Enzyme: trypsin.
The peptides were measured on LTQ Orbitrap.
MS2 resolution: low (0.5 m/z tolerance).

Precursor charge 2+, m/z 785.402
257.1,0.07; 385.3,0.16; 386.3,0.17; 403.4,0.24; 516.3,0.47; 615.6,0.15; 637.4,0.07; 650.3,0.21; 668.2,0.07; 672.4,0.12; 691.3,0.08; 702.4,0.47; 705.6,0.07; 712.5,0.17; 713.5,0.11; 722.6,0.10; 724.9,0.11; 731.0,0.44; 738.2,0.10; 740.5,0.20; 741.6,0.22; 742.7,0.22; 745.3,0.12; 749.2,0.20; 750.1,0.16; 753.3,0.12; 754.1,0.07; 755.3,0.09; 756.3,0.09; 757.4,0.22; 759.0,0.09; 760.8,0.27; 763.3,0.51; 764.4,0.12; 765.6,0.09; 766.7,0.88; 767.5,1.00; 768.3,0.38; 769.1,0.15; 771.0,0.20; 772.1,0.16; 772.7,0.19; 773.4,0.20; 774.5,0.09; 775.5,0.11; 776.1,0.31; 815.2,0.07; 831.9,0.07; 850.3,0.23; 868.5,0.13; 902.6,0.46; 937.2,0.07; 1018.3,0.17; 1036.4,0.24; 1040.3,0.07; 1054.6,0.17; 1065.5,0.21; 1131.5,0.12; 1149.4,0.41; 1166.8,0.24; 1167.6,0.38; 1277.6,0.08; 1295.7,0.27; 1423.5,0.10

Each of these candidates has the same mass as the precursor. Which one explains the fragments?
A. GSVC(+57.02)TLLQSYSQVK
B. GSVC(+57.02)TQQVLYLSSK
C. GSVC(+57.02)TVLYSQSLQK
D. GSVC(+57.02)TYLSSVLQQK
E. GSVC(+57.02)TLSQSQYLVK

D fits best. Matching the b and y ions to the spectrum gives 5 for A, 6 for B, 5 for C, 14 for D and 6 for E.

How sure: 0.99
Identified fragments:
ion	m/z
y3	403.4
y4	516.3
y6	702.4
y8	902.6
y9	1065.5
y10	1166.8
b6	668.2
b8	868.5
b10	1054.6
b11	1167.6
b12	1295.7
y2-H2O	257.1
y3-H2O	385.3
b6-H2O	650.3
b7-H2O	763.3
b12-H2O	1277.6
a7	753.3
precursor-H2O++	776.1
b7-H2O iso1	764.4